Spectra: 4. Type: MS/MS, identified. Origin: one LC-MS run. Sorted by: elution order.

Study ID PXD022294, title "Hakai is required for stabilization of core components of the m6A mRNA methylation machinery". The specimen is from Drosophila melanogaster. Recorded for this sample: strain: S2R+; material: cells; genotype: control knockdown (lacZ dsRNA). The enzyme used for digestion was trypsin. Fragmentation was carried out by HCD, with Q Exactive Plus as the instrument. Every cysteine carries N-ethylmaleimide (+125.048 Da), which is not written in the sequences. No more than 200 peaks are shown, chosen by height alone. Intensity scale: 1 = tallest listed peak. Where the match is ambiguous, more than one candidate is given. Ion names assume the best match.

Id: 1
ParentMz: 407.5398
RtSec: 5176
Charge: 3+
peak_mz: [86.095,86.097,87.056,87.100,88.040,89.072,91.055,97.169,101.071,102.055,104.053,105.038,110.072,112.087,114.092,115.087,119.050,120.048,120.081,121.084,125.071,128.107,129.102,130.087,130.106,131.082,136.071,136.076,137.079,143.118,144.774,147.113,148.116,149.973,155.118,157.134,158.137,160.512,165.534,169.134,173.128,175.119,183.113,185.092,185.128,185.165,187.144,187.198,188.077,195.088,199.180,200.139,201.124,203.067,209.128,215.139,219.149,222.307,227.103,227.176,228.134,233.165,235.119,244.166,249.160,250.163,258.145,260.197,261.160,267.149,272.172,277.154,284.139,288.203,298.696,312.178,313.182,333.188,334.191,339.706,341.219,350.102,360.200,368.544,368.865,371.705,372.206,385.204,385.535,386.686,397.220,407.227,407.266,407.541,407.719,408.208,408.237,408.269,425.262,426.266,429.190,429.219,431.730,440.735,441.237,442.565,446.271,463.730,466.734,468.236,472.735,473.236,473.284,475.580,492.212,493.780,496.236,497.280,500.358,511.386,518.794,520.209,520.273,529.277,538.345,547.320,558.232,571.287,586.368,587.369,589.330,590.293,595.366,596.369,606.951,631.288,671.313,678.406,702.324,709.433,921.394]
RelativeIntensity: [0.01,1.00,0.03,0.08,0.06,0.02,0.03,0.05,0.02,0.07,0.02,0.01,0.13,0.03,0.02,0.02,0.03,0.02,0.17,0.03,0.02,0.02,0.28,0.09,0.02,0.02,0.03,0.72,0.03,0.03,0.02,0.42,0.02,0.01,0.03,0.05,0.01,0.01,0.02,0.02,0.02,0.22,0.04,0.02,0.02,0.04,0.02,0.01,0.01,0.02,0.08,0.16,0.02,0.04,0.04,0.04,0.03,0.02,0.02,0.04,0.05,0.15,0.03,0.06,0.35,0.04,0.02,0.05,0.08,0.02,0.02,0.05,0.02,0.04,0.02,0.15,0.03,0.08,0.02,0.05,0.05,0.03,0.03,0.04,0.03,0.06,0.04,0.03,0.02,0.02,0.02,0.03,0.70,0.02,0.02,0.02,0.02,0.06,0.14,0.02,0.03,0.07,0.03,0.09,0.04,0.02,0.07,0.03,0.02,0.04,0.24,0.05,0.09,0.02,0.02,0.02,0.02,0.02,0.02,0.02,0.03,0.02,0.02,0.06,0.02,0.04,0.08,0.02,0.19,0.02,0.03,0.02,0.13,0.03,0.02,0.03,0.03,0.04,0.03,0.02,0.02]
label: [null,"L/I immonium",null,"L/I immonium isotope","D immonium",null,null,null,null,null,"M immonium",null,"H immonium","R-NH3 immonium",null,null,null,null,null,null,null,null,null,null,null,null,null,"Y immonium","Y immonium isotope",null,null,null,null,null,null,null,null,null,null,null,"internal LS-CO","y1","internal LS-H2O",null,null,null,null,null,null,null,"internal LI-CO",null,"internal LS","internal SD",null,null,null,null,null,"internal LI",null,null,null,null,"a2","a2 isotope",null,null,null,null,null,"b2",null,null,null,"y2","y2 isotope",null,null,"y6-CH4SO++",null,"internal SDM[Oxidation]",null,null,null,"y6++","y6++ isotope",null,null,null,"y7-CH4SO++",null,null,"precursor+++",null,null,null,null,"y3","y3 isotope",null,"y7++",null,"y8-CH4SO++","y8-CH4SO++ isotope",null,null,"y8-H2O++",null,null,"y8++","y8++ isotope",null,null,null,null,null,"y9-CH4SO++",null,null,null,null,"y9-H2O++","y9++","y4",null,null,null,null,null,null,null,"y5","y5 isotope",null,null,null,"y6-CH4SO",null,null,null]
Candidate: YLSDM[Oxidation]GLIHR
Posterior probability: 99%
Protein: Tyrosine-protein kinase hopscotch (hop, Q24592); Measured neutral mass: 1219.598 Da; Residues whose order the peaks leave open: none

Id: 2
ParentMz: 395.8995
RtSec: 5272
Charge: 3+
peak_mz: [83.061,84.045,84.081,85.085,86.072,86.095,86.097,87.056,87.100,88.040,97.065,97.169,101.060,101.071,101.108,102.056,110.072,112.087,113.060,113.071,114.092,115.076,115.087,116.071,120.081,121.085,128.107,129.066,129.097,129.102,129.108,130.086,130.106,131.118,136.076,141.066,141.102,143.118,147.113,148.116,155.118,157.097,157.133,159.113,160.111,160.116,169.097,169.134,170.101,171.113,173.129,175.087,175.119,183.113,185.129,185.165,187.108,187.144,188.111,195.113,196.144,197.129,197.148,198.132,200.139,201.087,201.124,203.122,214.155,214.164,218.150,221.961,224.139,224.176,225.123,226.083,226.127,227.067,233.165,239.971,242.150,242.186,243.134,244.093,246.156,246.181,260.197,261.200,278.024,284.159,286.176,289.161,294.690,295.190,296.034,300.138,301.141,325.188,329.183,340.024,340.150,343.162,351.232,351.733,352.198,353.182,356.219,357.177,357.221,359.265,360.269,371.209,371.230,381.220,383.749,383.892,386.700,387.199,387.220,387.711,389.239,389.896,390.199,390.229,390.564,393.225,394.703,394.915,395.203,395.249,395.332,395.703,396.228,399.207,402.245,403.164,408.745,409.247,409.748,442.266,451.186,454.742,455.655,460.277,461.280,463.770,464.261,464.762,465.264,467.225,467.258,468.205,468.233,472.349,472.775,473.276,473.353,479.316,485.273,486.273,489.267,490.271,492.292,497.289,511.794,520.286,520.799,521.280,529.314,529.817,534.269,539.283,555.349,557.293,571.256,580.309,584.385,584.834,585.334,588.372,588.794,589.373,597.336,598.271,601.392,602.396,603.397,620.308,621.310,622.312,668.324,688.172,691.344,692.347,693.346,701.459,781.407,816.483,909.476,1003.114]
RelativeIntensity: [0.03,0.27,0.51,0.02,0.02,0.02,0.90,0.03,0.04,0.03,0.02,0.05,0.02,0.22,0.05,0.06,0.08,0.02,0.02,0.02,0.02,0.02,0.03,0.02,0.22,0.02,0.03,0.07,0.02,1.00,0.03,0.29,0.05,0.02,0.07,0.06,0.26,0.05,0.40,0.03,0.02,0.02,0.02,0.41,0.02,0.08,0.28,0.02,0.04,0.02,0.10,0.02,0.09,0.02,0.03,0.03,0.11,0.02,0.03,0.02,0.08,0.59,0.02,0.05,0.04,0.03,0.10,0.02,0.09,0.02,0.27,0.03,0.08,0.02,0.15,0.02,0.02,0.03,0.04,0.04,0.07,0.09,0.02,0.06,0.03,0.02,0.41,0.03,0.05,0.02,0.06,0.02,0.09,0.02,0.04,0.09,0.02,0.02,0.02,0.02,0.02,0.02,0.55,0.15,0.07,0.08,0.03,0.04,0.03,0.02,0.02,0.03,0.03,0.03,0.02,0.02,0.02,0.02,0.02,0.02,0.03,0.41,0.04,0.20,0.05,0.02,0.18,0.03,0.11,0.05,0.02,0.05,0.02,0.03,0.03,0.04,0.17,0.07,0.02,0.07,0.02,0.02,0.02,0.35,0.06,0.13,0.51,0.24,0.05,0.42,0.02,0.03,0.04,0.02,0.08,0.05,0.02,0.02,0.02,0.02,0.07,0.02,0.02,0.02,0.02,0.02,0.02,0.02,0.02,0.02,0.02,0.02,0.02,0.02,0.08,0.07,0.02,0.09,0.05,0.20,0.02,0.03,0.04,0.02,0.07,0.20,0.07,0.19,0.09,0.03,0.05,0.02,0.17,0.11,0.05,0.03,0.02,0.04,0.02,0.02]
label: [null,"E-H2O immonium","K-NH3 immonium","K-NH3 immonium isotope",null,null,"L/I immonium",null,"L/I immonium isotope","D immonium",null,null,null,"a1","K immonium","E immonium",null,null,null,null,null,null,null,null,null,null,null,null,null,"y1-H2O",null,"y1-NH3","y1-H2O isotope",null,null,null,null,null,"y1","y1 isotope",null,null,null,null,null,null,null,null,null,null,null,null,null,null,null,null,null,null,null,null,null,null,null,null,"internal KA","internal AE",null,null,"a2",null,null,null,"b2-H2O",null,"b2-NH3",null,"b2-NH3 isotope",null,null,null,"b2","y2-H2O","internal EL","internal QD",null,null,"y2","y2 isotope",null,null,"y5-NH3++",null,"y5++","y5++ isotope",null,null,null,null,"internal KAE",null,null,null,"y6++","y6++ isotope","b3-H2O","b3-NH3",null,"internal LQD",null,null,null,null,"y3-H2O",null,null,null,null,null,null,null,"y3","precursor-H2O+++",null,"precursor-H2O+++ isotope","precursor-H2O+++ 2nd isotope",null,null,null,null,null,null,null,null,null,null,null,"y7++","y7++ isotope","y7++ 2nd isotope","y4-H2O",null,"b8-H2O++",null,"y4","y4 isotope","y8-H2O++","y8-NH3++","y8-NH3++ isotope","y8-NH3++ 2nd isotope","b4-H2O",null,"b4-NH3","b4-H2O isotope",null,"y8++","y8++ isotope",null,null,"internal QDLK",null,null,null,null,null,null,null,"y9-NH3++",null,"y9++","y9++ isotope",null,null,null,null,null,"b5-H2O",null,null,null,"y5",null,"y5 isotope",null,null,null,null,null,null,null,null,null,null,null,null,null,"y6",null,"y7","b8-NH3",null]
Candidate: QLQDLKAELK
Posterior probability: 99%
Protein: RNA helicase (Mtr4, Q9Y134); Measured neutral mass: 1184.677 Da; Residues whose order the peaks leave open: none

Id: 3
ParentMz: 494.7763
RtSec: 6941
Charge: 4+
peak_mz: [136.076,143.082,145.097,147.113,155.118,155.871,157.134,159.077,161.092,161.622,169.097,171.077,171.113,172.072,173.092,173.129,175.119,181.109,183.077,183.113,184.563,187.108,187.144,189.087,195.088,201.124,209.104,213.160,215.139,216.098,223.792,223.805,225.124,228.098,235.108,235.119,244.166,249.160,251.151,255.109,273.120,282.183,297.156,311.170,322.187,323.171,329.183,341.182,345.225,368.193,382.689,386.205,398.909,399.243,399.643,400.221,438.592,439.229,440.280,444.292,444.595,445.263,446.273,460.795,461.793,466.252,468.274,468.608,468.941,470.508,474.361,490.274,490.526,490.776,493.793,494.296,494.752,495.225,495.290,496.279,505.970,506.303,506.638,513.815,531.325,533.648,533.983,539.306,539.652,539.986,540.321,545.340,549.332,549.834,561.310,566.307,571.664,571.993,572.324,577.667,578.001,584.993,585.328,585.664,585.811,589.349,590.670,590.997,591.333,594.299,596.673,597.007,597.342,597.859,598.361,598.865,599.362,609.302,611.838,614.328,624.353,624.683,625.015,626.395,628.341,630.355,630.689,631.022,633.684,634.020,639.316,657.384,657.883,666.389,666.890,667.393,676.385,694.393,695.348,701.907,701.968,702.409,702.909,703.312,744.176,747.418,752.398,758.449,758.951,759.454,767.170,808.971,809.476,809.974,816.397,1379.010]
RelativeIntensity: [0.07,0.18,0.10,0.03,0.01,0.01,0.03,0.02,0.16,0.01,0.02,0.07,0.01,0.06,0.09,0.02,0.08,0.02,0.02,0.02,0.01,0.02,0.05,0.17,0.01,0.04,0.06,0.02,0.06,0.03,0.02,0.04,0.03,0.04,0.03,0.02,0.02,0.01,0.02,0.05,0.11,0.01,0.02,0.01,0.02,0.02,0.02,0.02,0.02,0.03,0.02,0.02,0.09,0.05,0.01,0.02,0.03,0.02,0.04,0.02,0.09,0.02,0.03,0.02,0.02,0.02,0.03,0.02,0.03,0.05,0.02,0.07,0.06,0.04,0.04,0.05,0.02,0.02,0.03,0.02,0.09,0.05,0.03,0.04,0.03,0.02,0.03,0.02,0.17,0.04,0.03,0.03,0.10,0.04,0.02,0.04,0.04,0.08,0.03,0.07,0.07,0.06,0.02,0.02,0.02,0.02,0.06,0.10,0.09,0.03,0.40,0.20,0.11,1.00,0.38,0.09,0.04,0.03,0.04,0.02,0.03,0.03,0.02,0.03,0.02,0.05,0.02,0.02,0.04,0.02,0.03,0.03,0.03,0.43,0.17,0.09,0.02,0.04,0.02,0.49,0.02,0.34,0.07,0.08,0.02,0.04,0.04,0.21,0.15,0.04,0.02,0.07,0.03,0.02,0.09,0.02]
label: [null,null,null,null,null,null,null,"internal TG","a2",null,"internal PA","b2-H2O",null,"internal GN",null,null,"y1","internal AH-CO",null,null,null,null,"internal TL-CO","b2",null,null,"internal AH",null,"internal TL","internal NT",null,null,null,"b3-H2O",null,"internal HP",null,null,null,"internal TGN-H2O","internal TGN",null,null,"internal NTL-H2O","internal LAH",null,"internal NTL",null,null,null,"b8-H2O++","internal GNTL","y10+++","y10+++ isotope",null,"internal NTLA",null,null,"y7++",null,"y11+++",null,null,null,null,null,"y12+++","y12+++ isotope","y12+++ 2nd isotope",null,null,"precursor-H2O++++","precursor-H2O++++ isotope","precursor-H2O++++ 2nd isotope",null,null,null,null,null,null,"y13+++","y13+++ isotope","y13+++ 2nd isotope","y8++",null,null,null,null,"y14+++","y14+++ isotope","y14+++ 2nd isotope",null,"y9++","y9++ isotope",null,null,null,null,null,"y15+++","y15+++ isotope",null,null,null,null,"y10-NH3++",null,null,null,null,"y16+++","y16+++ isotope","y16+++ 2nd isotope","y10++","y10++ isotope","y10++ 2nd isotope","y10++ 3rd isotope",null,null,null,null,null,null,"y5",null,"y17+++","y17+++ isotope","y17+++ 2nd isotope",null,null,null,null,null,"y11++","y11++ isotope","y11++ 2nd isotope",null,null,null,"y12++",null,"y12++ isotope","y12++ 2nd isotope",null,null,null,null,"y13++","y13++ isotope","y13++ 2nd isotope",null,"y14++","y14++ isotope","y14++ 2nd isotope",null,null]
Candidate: STGNTLAHPAFPRPLIQR
Posterior probability: 99%
Protein: VWFA and cache domain-containing protein CG16868 (CG16868, Q5BI42); Measured neutral mass: 1975.076 Da; Residues whose order the peaks leave open: P12-R13, P14-Q17

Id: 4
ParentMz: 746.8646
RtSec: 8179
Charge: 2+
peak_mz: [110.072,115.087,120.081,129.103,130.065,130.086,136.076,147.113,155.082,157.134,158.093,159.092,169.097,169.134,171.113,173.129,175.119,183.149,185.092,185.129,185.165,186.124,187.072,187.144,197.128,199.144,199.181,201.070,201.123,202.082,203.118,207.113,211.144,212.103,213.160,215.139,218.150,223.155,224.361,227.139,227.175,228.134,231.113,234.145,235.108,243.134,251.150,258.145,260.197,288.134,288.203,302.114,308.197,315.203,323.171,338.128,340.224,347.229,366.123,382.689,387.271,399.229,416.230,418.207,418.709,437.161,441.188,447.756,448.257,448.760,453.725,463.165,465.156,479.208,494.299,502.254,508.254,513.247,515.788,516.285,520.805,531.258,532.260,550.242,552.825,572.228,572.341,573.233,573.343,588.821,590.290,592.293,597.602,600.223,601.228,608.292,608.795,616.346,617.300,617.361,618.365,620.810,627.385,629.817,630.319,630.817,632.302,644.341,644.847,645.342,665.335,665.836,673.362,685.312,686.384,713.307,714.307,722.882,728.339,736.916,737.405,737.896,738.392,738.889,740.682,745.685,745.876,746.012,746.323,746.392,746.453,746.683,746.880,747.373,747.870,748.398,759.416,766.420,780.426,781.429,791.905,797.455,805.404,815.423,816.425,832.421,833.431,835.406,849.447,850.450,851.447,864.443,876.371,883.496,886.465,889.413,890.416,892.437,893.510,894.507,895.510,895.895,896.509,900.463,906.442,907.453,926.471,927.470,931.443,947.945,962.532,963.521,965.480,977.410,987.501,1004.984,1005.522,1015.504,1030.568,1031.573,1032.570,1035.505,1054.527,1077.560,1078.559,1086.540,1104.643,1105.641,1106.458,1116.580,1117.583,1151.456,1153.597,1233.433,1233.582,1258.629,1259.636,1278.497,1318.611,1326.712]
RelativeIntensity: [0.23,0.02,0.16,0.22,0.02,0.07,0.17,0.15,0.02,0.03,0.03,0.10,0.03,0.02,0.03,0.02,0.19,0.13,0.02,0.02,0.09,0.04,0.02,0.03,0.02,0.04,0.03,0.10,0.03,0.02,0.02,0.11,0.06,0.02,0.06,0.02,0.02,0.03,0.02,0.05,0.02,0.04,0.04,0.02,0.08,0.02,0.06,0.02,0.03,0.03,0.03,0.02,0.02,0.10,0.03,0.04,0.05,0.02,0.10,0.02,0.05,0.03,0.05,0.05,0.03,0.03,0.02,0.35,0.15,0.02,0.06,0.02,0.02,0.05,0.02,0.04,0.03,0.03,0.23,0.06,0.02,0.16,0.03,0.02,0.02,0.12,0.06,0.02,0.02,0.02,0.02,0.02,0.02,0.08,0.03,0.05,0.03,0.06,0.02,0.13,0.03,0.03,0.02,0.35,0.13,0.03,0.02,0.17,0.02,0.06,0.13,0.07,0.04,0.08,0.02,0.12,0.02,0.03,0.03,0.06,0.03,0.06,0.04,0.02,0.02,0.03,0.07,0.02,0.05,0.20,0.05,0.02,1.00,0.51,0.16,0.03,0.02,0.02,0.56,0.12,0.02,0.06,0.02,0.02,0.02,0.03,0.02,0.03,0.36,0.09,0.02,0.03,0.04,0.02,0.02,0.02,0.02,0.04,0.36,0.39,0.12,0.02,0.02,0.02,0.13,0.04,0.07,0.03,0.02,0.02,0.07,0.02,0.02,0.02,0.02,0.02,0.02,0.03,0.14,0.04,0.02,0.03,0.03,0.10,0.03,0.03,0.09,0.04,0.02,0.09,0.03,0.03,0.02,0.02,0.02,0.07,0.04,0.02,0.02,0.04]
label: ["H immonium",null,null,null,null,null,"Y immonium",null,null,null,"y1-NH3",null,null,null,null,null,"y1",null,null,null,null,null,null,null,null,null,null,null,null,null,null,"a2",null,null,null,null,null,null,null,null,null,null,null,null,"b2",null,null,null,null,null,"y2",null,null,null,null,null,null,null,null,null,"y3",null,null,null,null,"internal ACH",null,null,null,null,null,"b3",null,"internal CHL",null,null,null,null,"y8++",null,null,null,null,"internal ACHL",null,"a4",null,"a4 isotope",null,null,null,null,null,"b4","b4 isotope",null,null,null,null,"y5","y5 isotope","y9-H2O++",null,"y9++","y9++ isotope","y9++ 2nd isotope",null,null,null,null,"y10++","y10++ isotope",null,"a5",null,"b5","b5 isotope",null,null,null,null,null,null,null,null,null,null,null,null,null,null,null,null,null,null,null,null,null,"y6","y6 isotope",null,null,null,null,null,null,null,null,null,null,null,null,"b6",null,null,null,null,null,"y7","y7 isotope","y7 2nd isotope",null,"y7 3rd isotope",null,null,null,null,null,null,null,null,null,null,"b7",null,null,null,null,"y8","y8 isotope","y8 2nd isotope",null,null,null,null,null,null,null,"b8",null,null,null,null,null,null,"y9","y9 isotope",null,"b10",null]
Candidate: YACHLYTEVLR
Posterior probability: 99%
Protein: E3 ubiquitin-protein ligase listerin (Ltn1, Q9VW09); Measured neutral mass: 1491.715 Da; Residues whose order the peaks leave open: none